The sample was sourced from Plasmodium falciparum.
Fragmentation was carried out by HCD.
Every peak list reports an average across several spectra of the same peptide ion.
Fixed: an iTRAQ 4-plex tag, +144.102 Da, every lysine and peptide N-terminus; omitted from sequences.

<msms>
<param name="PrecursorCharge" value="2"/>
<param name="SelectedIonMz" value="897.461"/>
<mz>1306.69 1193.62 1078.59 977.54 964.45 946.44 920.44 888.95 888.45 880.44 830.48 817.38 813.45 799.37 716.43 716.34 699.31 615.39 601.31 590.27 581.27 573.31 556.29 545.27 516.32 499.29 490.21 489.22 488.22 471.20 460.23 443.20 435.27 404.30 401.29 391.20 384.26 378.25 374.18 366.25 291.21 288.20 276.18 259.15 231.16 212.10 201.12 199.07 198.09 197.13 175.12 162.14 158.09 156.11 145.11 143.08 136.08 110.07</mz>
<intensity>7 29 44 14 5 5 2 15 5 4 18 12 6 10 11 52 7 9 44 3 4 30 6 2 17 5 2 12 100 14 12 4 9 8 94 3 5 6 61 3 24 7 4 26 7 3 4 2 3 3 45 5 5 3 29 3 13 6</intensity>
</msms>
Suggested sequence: NDNIDTFNTVDLLR (0.99)
Molecular formula: C74[13C]3H124N21[15N]O27
Intensity explained: 86%
Bond coverage: 13 of 13
Order not shown by the fragments: none
Ions assigned: 175.12 (y1), 288.20 (y2), 401.29 (y3), 516.32 (y4), 615.39 (y5), 716.43 (y6), 830.48 (y7), 977.54 (y8), 1078.59 (y9), 1193.62 (y10), 1306.69 (y11), 259.15 (b1), 374.18 (b2), 488.22 (b3), 601.31 (b4), 716.34 (b5), 817.38 (b6), 964.45 (b7), 158.09 (y1-NH3), 384.26 (y3-NH3), 499.29 (y4-NH3), 813.45 (y7-NH3), 471.20 (b3-NH3), 699.31 (b5-NH3), 799.37 (b6-H2O), 946.44 (b7-H2O), 231.16 (a1), 460.23 (a3), 573.31 (a4), 888.45 (parent-H2O 2+), 888.95 (parent-NH3 2+), 201.12 (internal TV), 145.11 (intact tag), 489.22 (b3 M+1)